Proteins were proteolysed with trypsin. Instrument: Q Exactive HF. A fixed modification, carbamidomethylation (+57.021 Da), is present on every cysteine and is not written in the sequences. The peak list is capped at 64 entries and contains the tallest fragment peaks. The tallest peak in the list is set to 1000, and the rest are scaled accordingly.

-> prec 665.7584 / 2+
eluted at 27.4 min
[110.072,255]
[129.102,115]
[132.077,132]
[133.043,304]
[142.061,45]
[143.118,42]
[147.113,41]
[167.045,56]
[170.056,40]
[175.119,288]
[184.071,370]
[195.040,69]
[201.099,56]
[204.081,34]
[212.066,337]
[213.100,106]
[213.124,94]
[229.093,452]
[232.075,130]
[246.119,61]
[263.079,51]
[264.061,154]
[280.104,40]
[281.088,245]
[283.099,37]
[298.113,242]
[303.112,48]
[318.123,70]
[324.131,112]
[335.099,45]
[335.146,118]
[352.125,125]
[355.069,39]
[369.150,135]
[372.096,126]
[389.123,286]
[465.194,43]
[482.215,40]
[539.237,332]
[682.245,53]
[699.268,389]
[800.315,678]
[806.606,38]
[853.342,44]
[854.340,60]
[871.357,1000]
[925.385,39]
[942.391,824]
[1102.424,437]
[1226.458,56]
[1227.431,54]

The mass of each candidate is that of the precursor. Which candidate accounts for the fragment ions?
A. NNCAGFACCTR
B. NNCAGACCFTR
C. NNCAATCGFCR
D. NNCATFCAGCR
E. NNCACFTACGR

NNCAATCGFCR, option C.

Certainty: confident
Peaks accounted for:
- 175.119: y1
- 335.146: y2
- 482.215: y3
- 539.237: y4
- 699.268: y5
- 800.315: y6
- 871.357: y7
- 942.391: y8
- 1102.424: y9
- 229.093: b2
- 389.123: b3
- 318.123: y2-NH3
- 465.194: y3-NH3
- 682.245: y5-NH3
- 853.342: y7-H2O
- 212.066: b2-NH3
- 372.096: b3-NH3
- 201.099: a2
- 204.081: internal CA-CO
- 232.075: internal CA
- 303.112: internal CAA
- 133.043: imm(C(cam))